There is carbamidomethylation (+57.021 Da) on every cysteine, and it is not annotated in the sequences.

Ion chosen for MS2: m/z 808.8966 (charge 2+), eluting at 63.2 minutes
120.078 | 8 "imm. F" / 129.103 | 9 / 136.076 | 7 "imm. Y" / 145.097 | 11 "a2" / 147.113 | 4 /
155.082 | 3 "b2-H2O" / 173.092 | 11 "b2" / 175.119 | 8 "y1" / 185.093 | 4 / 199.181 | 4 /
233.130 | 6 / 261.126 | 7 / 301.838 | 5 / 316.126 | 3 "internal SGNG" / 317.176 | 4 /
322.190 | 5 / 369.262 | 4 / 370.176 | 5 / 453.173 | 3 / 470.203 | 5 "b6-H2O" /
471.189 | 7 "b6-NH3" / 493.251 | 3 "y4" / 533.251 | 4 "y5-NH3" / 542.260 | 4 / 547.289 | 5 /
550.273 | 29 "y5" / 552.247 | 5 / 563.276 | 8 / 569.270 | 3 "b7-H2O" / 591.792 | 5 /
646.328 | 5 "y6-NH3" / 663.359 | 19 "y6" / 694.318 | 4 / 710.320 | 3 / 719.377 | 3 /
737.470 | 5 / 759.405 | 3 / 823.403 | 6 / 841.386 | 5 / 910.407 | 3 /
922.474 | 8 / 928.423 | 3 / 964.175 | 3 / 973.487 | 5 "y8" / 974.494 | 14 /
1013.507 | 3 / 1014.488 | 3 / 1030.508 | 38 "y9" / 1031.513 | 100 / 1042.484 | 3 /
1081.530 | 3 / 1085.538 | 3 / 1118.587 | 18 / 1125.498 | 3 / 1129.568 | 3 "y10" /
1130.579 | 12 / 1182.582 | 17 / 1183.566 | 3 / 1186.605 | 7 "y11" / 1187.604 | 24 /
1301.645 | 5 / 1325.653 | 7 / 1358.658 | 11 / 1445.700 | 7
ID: TASGNGVGYFLGGFNR
Posterior probability: 0.99
Modified residues: none
Molecular formula: C72H105N21O22
Theoretical neutral mass: 1615.7743 Da
Bonds covered: 9 of 15
Species: Sordaria macrospora
Precursor neutral mass: 1615.779 Da
Probably co-isolated: ALHQDEFSNTTPYVIM(ox)FGPDK, charge 3, m/z 809.38; its peaks: 147.113 [y1]; 322.190 [b3]; 694.318 [b6]; 710.320 [y6]; 823.403 [y7]; 841.386 [b7]; 922.474 [y8]; 1085.538 [y9]; 1182.582 [y10]

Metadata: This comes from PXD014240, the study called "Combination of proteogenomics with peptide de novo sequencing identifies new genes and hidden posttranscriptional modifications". The sample was sourced from Sordaria macrospora. Sample details: strain: R19027 (wild type); genotype: wild type; genome: PRJNA391581; material: mycelium; time: 7 days; medium: BMM liquid medium; method: trypsin digestion, pH 8. Protease: trypsin.